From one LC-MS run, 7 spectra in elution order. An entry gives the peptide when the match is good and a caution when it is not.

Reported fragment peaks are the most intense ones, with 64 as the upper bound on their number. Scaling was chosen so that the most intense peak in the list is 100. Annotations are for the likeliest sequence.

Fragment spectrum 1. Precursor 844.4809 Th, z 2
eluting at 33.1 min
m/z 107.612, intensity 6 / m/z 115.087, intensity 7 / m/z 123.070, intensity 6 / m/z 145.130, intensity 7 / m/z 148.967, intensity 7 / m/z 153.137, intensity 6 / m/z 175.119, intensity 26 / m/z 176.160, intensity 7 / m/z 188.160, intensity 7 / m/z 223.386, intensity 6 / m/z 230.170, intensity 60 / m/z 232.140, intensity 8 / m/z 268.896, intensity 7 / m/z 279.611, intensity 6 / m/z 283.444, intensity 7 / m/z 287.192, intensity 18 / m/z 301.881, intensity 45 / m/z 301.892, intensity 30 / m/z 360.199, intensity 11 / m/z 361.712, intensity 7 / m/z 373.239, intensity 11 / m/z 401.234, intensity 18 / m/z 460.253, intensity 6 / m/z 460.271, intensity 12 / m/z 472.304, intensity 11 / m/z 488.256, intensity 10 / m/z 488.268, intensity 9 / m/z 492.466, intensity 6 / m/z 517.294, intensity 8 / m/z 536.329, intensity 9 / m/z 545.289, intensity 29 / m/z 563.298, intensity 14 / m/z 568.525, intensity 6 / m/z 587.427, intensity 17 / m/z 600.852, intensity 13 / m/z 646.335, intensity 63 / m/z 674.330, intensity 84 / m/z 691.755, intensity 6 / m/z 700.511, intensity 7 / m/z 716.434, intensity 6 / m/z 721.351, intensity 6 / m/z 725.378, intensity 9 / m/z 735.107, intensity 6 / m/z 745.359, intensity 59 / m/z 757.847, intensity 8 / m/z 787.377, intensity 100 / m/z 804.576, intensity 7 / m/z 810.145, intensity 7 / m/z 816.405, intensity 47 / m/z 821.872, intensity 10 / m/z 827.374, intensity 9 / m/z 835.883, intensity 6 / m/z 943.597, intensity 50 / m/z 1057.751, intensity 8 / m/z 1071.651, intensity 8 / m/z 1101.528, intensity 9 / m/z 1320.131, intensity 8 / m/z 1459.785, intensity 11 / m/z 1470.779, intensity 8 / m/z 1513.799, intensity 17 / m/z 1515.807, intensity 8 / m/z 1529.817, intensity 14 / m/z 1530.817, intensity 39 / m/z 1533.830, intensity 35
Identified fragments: y1 = 175.119; whole tag = 230.170; y2 = 232.140; y3 = 360.199; y4 = 488.256; b5 2+ = 536.329; b1 = 587.427; b6 2+ = 600.852; b2 = 700.511; y6 = 745.359; b4 = 943.597; b5 = 1071.651; y9 = 1101.528
Candidate sequences:
  [TMT6plex]-K[TMT6plex]IQN[Deamidated]QEQQGR: 99%
Molecular formula: C65[13C]8H124N20[15N]2O23; Matched intensity: 26%; Species: Mus musculus; Neutral mass: 1686.947 Da

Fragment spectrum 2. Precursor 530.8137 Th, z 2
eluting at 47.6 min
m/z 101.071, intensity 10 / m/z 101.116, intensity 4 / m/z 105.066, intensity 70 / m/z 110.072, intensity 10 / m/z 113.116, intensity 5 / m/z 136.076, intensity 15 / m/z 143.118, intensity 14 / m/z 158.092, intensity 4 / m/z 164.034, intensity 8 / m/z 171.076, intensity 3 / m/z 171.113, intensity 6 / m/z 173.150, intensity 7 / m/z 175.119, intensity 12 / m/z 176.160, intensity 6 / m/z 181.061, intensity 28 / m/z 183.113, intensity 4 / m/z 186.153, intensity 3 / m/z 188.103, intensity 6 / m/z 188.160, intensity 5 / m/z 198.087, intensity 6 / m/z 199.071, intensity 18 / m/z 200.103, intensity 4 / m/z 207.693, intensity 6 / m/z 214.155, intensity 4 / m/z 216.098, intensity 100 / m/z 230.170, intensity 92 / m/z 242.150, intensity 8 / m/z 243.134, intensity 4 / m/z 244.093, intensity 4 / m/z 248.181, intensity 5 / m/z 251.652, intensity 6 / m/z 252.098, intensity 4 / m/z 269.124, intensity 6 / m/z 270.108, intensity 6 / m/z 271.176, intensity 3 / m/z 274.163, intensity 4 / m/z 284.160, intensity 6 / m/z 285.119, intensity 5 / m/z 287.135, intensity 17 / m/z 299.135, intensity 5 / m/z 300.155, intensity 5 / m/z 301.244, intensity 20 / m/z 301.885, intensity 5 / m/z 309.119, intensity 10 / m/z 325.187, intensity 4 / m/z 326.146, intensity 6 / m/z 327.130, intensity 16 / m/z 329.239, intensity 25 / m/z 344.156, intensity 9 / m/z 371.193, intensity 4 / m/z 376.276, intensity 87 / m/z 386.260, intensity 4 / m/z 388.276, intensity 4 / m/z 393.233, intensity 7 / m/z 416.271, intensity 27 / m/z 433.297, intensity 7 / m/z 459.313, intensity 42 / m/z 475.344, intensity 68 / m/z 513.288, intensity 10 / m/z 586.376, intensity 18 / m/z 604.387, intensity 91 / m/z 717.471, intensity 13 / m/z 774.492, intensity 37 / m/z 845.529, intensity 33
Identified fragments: immonium Q = 101.071; internal-GI-CO = 143.118; internal-GI = 171.113; a2 = 188.103; b2-H2O = 198.087; b2-NH3 = 199.071; internal-QA = 200.103; b2 = 216.098; whole tag = 230.170; internal-AGI = 242.150; internal-IE = 243.134; b3-H2O = 269.124; b3-NH3 = 270.108; b3 = 287.135; internal-GIE = 300.155; b4-H2O = 326.146; b4-NH3 = 327.130; b4 = 344.156; internal-AGIE = 371.193; y1 = 376.276; y2 = 475.344; y3-H2O = 586.376; y3 = 604.387; y4 = 717.471; y5 = 774.492; y6 = 845.529
Candidate sequences:
  SQAGIEVK[TMT6plex]: 99%
Molecular formula: C43[13C]4H82N11[15N]O15; Matched intensity: 63%; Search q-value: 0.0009; Species: Mus musculus; Neutral mass: 1059.613 Da

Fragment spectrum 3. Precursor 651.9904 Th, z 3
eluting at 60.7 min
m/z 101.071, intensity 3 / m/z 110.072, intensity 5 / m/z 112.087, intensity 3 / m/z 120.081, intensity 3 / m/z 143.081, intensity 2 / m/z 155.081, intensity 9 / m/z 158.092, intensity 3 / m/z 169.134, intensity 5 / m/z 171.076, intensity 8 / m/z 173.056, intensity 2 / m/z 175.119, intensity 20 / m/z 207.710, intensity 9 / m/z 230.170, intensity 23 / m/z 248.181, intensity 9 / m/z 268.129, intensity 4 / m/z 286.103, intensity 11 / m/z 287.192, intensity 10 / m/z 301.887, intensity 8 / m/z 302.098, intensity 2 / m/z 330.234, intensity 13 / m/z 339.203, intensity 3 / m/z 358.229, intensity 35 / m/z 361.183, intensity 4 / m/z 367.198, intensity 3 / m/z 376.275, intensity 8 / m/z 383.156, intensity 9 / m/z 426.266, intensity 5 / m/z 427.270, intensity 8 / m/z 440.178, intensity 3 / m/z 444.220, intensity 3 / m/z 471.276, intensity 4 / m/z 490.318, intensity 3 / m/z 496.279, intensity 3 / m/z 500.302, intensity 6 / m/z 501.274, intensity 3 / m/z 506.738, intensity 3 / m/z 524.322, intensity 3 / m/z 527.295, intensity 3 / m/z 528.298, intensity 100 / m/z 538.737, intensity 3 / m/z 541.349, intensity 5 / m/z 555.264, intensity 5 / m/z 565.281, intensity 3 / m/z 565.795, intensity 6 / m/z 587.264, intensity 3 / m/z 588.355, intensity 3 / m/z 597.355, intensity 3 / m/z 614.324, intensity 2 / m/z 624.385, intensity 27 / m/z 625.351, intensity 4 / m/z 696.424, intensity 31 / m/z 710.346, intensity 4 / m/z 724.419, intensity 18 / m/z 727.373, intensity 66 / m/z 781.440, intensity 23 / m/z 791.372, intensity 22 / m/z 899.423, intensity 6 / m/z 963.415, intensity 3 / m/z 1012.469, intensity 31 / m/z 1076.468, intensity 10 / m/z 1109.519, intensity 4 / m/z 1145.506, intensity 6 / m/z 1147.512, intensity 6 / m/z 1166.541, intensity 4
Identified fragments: immonium R-NH3 = 112.087; internal-P[Oxidation]G-CO = 143.081; internal-GP = 155.081; y1-NH3 = 158.092; internal-P[Oxidation]G = 171.076; internal-GD = 173.056; y1 = 175.119; whole tag = 230.170; internal-P[Oxidation]GP = 268.129; internal-P[Oxidation]GD = 286.103; b1 = 287.192; a2 = 330.234; b2 = 358.229; y3 = 361.183; internal-P[Oxidation]GPV = 367.198; internal-PP[Oxidation]GD = 383.156; y4-CH4SO = 444.220; b3 = 471.276; a4 = 500.302; y10-CH4SO 2+ = 506.738; b4 = 528.298; y10 2+ = 538.737; y11-CH4SO 2+ = 555.264; y11 2+ = 587.264; a5 = 597.355; y6-CH4SO = 614.324; b5 = 625.351; a6 = 696.424; b6 = 724.419; y7-CH4SO = 727.373; b7 = 781.440; y7 = 791.372; y9-CH4SO = 899.423; y9 = 963.415; y10-CH4SO = 1012.469; y10 = 1076.468; y11-CH4SO = 1109.519; y12-CH4SO = 1166.541
Candidate sequences:
  [TMT6plex]-GAP[Oxidation]GPVGPP[Oxidation]GDP[Oxidation]GLM[Oxidation]GER: 75%
Neutral mass: 1952.949 Da

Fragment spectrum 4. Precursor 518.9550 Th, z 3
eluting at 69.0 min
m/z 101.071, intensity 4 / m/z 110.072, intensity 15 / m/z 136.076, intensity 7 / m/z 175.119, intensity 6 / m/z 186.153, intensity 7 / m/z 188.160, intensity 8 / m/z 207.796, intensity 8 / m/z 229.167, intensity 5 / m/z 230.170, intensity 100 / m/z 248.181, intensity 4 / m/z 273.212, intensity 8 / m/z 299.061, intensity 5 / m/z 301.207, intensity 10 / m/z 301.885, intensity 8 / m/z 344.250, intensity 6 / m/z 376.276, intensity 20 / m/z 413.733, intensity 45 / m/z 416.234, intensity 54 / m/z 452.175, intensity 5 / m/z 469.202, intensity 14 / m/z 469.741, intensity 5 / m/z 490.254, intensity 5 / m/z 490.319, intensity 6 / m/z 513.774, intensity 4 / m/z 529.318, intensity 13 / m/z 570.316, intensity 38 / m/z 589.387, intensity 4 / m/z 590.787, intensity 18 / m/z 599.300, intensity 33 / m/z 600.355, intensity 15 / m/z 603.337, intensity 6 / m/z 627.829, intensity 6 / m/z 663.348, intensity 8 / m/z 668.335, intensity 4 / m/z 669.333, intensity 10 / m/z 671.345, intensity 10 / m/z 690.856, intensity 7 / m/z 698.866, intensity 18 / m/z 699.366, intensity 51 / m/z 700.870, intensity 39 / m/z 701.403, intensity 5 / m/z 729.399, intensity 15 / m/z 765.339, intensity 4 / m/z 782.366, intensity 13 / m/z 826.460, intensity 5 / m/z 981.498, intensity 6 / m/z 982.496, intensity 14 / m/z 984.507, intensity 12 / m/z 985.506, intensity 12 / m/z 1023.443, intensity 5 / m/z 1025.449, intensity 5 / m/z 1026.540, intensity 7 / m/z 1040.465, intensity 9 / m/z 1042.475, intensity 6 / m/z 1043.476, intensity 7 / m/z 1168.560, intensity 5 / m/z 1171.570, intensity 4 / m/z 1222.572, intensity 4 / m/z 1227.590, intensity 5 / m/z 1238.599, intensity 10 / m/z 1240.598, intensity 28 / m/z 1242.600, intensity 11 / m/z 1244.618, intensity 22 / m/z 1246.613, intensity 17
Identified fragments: none
Candidate sequences: none found
Neutral mass: 1553.843 Da

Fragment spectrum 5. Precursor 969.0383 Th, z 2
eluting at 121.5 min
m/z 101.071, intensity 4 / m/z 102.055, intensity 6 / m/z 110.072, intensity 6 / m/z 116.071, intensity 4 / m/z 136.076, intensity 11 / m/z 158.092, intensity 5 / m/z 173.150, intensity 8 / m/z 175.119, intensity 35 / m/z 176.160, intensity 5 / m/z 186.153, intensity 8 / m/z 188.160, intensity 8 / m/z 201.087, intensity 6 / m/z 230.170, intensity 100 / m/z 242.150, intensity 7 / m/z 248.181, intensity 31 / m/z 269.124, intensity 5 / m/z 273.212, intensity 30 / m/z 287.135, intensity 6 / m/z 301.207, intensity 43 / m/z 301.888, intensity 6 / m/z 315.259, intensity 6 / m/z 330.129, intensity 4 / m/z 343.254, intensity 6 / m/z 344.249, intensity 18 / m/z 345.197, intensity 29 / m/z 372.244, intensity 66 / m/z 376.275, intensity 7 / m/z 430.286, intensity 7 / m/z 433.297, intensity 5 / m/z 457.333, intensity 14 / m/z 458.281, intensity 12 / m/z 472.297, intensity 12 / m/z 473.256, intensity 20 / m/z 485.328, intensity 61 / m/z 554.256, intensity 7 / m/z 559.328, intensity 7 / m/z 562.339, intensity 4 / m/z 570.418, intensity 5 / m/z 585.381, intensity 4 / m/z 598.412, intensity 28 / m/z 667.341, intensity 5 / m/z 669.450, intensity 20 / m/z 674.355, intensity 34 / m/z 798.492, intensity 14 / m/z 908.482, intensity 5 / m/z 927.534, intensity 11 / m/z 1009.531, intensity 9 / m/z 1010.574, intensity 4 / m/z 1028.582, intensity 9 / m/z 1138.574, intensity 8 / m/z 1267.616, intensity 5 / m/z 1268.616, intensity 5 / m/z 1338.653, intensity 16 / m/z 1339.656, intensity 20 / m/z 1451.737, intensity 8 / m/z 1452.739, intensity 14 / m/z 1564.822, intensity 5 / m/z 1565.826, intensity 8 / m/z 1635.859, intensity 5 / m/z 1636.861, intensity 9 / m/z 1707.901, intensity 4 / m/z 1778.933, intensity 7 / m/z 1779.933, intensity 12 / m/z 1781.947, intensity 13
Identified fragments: immonium Q = 101.071; immonium E = 102.055; immonium Y = 136.076; y1-NH3 = 158.092; y1 = 175.119; internal-AE = 201.087; whole tag = 230.170; internal-LQ = 242.150; a1 = 273.212; y2-NH3 = 287.135; b1 = 301.207; internal-AEE = 330.129; a2 = 344.249; b2 = 372.244; a3 = 457.333; b3 = 485.328; y4 = 554.256; a4 = 570.418; b4 = 598.412; y5 = 667.341; b5 = 669.450; b6 = 798.492; y7 = 908.482; b7 = 927.534; y8 = 1009.531; b8-H2O = 1010.574; b8 = 1028.582; y9 = 1138.574; y10 = 1267.616; y10 iso1 = 1268.616; y11 = 1338.653; y11 iso1 = 1339.656; y12 = 1451.737; y12 iso1 = 1452.739; y13 = 1564.822; y13 iso1 = 1565.826; y14 = 1635.859; y14 iso1 = 1636.861
Candidate sequences:
  [TMT6plex]-AALIAEETLQLSYER as its M+1 isotope: 99%
Molecular formula: C83[13C]4H143N20[15N]O28; Matched intensity: 70%; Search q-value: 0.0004; Species: Mus musculus; Neutral mass: 1936.062 Da (M+1 peak)

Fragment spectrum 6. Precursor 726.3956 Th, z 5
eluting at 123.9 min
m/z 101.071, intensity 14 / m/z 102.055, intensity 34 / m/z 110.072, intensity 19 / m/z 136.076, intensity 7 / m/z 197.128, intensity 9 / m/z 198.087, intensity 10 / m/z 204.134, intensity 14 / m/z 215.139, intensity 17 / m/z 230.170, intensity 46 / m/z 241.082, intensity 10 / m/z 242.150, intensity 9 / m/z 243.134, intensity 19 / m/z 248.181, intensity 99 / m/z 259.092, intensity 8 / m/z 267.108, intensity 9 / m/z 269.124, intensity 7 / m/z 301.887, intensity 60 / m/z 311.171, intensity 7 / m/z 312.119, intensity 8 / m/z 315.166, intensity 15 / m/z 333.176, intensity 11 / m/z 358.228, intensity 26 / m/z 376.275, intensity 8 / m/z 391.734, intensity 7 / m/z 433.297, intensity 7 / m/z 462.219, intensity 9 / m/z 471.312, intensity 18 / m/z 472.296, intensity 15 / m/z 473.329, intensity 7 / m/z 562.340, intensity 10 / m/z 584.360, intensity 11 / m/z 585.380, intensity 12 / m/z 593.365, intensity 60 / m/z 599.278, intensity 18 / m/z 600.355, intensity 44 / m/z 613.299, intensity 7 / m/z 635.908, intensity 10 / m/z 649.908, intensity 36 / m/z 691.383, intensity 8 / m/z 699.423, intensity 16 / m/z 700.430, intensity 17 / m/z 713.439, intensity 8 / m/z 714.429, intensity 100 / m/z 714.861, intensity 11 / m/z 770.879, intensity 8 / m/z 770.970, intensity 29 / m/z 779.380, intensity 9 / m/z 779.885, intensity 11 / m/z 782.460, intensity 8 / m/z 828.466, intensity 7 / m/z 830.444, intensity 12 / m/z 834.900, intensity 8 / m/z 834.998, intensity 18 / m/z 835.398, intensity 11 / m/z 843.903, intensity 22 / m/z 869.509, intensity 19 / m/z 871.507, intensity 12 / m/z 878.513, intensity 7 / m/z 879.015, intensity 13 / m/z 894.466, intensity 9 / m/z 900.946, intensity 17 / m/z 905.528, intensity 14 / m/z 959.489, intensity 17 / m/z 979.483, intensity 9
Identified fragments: immonium Q = 101.071; immonium E = 102.055; immonium H = 110.072; internal-LE-CO = 215.139; whole tag = 230.170; internal-EE-H2O = 241.082; internal-LQ = 242.150; internal-LE = 243.134; internal-EE = 259.092; internal-EH = 267.108; b1 = 358.228; y1 = 376.275; y2 = 433.297; b2 = 471.312; y3 = 562.340; b6-H2O 2+ = 584.360; b6 2+ = 593.365; b3 = 600.355; b7 2+ = 649.908; y4 = 691.383; b4 = 699.423; b4 iso1 = 700.430; b8 2+ = 714.429; y11 2+ = 714.861; b9 2+ = 770.970; y12 2+ = 779.380; y12 2+ iso1 = 779.885; b5 = 828.466; y13-H2O 2+ = 834.900; b10 2+ = 834.998; y13-NH3 2+ = 835.398; y13 2+ = 843.903; b11-H2O 2+ = 869.509; b11 2+ = 878.513; b11 2+ iso1 = 879.015; b12-NH3 2+ = 905.528; y16 2+ = 979.483
Candidate sequences:
  [TMT6plex]-QLEVEK[TMT6plex]LELQSALEEAEASLEHEEGK[TMT6plex] as its M+2 isotope: 99%
Molecular formula: C149[13C]12H264N35[15N]3O55; Matched intensity: 64%; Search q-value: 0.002; Species: Mus musculus; Neutral mass: 3626.942 Da (M+2 peak)

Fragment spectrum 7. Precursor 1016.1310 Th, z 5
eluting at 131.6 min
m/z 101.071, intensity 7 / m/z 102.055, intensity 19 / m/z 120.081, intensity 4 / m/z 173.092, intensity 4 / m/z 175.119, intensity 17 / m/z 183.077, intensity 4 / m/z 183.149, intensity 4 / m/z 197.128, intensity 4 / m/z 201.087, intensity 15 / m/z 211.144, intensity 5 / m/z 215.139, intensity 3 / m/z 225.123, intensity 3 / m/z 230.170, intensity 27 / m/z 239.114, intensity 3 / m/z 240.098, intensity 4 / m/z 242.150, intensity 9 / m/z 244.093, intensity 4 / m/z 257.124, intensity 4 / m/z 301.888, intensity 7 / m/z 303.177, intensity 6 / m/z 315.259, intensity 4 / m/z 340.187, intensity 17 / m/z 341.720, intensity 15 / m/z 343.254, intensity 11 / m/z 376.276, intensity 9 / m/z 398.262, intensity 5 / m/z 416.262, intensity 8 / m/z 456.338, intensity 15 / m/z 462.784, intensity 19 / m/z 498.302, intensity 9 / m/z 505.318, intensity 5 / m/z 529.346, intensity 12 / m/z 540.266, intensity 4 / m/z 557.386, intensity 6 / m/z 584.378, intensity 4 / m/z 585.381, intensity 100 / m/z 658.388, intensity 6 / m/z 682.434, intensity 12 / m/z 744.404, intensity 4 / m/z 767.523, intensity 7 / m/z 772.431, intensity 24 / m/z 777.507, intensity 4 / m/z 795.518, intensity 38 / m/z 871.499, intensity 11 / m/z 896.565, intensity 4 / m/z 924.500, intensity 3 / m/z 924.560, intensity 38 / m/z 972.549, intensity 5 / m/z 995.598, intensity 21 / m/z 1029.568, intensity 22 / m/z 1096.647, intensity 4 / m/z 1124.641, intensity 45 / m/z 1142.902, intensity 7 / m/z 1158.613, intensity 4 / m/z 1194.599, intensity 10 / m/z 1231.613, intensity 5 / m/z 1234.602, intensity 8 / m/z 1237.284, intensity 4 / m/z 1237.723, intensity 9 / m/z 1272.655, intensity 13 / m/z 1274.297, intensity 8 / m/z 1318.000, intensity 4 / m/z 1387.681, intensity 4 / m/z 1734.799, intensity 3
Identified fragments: immonium Q = 101.071; immonium E = 102.055; immonium F = 120.081; internal-EA-CO = 173.092; y1 = 175.119; internal-EA-H2O = 183.077; internal-PL-CO = 183.149; internal-EA = 201.087; internal-PL = 211.144; whole tag = 230.170; internal-IQ = 242.150; internal-NE = 244.093; internal-QQ = 257.124; y2 = 303.177; a1 = 315.259; internal-LEP = 340.187; b1 = 343.254; y3 = 416.262; b2 = 456.338; y4 = 529.346; internal-PLEAE = 540.266; a3 = 557.386; b3 = 585.381; y5 = 658.388; b4 = 682.434; a5 = 767.523; y6 = 772.431; b5-H2O = 777.507; b5 = 795.518; y7 = 871.499; a6 = 896.565; b6 = 924.560; y8 = 972.549; b7 = 995.598; y9 = 1029.568; a8 = 1096.647; b8 = 1124.641; y10 = 1158.613; y27 3+ = 1194.599; y19 2+ = 1234.602; y28 3+ = 1237.284; b9 = 1237.723; y11 = 1272.655; y12 = 1387.681; y15 = 1734.799
Candidate sequences:
  [TMT6plex]-LLEPLEAEIQQGVNLK[TMT6plex]EEDFNK[TMT6plex]DMSEDNEGTVNELLQR as its M+2 isotope: 95%
Molecular formula: C210[13C]12H360N53[15N]3O76S; Matched intensity: 83%; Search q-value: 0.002; Species: Mus musculus; Neutral mass: 5075.619 Da (M+2 peak)

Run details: Source organism: Mus musculus. Sample conditions: material: heart; mixed conditions: sexes and strains or genotypes in one TMT set; fraction: 3. Digestion of the proteins employed trypsin. Instrument: Q Exactive HF, HCD.